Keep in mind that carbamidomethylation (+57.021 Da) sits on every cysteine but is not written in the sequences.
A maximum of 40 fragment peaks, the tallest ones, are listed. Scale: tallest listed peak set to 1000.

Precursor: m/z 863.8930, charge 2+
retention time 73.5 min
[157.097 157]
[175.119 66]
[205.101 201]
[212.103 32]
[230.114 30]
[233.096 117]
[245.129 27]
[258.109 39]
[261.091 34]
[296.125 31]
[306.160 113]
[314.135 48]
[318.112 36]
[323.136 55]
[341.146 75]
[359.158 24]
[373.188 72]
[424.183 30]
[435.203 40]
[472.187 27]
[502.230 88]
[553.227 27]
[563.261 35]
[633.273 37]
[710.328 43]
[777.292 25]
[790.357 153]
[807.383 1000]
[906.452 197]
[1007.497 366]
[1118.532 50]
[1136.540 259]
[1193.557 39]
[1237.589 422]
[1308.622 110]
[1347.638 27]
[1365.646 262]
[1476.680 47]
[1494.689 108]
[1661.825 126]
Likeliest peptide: TMEGATETVPFQEMR
Conf.: confident
Molecular formula: C72H115N19O26S2
Theoretical neutral mass: 1725.7702 Da
Precursor mass error: +0.7 ppm
Explained intensity: 87%
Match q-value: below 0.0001
Annotated peaks: 175.12 = y1; 205.10 = a2; 212.10 = int GAT-H2O; 230.11 = int GAT; 233.10 = b2; 245.13 = int PF; 258.11 = int QE; 261.09 = int ME; 306.16 = y2; 318.11 = int MEG; 359.16 = int EGAT; 373.19 = int PFQ; 435.20 = y3; 472.19 = b5-H2O; 502.23 = int PFQE; 563.26 = y4; 633.27 = int PFQEM; 710.33 = y5; 790.36 = y6-NH3; 807.38 = y6; 906.45 = y7; 1007.50 = y8; 1118.53 = y9-H2O; 1136.54 = y9; 1237.59 = y10; 1308.62 = y11; 1347.64 = y12-H2O; 1365.65 = y12; 1476.68 = y13-H2O; 1494.69 = y13

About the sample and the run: Conditions of this sample: organism: Cuerna striata; material: spermatostyles (pooled from several males); extract: SDS-PAGE gel slice, in-gel tryptic digest; fraction: gel slice 2. Cleaved with trypsin. Run on Orbitrap Fusion Lumos.